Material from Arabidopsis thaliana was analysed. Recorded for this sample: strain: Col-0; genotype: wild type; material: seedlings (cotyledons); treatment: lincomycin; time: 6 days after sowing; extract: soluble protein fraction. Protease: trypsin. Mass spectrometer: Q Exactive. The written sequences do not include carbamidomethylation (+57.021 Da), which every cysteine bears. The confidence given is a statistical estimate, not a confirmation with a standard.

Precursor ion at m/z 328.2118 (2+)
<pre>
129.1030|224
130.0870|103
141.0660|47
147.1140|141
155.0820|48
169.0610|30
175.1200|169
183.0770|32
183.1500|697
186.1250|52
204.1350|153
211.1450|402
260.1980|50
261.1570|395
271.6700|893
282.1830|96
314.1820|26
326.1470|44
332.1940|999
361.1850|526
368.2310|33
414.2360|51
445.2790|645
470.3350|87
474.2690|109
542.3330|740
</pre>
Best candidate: IPLAGGK 0.99
PTMs: none | Formula: C30H54N8O8 | Monoisotopic mass: 654.4065 Da | Error: +3.9 ppm | Bonds covered: 6 of 6 | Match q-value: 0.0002 | Observed mass: 654.409 Da
What each peak is: 129.1030 [y1-H2O], 130.0870 [y1-NH3], 147.1140 [y1], 183.1500 [a2], 186.1250 [y2-H2O], 204.1350 [y2], 211.1450 [b2], 261.1570 [y3], 271.6700 [y6^2], 282.1830 [int PLA], 314.1820 [y4-H2O], 332.1940 [y4], 445.2790 [y5], 542.3330 [y6]